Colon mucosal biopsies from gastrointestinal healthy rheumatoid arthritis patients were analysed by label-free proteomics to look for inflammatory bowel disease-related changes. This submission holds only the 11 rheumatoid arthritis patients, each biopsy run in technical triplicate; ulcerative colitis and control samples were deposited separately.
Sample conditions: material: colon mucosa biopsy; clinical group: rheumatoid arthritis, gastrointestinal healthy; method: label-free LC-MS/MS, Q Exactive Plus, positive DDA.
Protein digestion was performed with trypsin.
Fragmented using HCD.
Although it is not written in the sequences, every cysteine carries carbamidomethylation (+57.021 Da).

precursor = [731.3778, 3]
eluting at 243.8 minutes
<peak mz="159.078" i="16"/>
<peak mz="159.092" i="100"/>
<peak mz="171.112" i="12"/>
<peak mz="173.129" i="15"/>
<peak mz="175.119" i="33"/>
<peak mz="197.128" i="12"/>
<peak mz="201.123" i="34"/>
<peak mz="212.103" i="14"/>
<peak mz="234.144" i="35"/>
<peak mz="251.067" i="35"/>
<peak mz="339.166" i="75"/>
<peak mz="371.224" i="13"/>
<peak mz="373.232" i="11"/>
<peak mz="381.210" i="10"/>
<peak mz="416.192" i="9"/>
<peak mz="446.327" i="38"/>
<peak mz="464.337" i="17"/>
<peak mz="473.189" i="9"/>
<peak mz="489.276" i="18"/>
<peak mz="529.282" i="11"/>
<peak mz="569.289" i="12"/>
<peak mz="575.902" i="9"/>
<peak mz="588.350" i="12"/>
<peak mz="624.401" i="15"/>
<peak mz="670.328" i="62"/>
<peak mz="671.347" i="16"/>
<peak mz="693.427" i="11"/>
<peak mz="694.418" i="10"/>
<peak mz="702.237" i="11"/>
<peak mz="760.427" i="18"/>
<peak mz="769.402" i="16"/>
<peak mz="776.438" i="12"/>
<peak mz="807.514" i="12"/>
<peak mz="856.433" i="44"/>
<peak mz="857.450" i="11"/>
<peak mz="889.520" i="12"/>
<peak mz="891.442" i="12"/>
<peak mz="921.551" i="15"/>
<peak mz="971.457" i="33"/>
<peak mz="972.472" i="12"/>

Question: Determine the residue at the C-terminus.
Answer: Lysine (K).

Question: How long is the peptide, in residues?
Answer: 19 residues long.

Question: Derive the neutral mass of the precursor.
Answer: 2191.112 Da, obtained as 3 × (m/z − 1.00728).

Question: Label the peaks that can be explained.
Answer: y_2 = 234.144 | y_3 = 381.210 | y_5 = 569.289 | y_6 = 670.328 | y_7 = 769.402 | y_8 = 856.433 | y_9 = 971.457 | b_3 = 339.166 | b_6 = 693.427 | b_8 = 921.551 | a_2 = 197.128 | int. VT-CO = 173.129 | int. VT = 201.123 | Imm-W = 159.092

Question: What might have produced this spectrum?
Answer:
1. (-17.03)-QLNLKLLDNWDSVTSTFSK (confidence 99%)

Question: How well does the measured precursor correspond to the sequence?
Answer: Expected m/z 731.3793; deviation -2.1 ppm.

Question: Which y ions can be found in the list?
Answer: y2, y3, y5, y6, y7, y8 and y9.

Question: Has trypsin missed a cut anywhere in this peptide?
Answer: 1 altogether: after K5.